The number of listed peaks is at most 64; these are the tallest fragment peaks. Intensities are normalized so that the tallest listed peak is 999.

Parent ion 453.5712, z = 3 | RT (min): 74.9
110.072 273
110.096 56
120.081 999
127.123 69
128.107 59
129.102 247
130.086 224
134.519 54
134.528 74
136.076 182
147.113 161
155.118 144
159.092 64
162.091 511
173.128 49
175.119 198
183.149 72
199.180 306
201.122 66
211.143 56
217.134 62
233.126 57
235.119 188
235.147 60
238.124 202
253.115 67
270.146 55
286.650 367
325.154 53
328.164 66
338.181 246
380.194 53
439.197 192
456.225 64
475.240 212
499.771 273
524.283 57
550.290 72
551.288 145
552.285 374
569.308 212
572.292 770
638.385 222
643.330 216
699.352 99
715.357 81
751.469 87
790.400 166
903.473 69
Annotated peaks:
y1	175.12
y2	338.18
y3	475.24
y3 2+	238.12
y4	572.29
y4 2+	286.65
y5	643.33
y6	790.40
b1	155.12
b2	270.15
b3	456.23
b4	569.31
b2-NH3	253.12
b3-NH3	439.20
b4-NH3	552.29
b5-NH3	699.35
a1	127.12
int(PH)	235.12
immonium H	110.07
immonium F	120.08
immonium Y	136.08
immonium W	159.09
Candidate: [+26.0157]-KDWLFAPHYR (90%)
Share of listed intensity explained: 62% | Bond coverage: 9 of 9 | Taxon: Homo sapiens

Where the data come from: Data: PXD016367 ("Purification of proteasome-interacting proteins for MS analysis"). The sample analysed here came from Homo sapiens. The sample: strain: HCT116; material: cells; genotype: PSMD6-EGFP-3xFLAG knock-in (homozygous); treatment: formaldehyde cross-linking 0.2%; extract: anti-FLAG pull-down, FLAG peptide elution. The proteins were cleaved with trypsin. Run on Q Exactive, fragmented with HCD.